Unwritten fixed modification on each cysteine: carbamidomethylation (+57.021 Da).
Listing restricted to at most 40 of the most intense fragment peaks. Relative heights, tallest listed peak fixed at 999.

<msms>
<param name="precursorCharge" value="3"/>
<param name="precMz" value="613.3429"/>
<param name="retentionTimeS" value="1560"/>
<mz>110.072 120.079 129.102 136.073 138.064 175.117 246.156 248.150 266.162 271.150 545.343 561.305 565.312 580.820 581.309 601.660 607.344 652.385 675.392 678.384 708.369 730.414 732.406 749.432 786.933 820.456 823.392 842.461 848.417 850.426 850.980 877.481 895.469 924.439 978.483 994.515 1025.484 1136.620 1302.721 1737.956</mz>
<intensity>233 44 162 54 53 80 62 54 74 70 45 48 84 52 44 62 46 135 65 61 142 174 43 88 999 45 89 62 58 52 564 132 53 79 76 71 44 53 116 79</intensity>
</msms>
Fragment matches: 175.117 (y1 +R), 565.312 (y4 +QYV), 678.384 (y5 +L), 749.432 (y6 +A), 820.456 (y7 +A), 877.481 (y8 +G), 1302.721 (y12), 786.933 (y15++ +GGR), 850.980 (y16++ +K), 266.162 (b2 +HK), 580.820 (b12++), 732.406 (y6-NH3), 248.150 (b2-H2O), 842.461 (b8-H2O), 607.344 (precursor-H2O+++), 271.150 (int. GGR), 110.072 (immonium H), 136.073 (immonium Y)
Peptide call: HKGGRPLNTGAALQYVR (confidence 0.99)
Modifications: none | Theoretical neutral mass: 1837.0071 Da | Precursor error: -0.1 ppm | Share of listed intensity explained: 63% | Backbone bonds with an ion: 9 of 16 | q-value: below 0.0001

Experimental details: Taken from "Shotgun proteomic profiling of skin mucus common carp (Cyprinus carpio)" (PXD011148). Organism of origin: Cyprinus carpio. Mucus solubilized in urea/thiourea/CHAPS lysis buffer, sonicated; 1D SDS-PAGE, silver staining, in-gel trypsin digestion; nano-LC on a 25 cm PepMap C18 column, TripleTOF 5600+ with IDA library runs and SWATH quantification. Recorded for this sample: material: skin mucus; treatment: non-exposed control; group: non-exposed control. The proteins underwent trypsin digestion. Acquisition was done on TripleTOF 5600.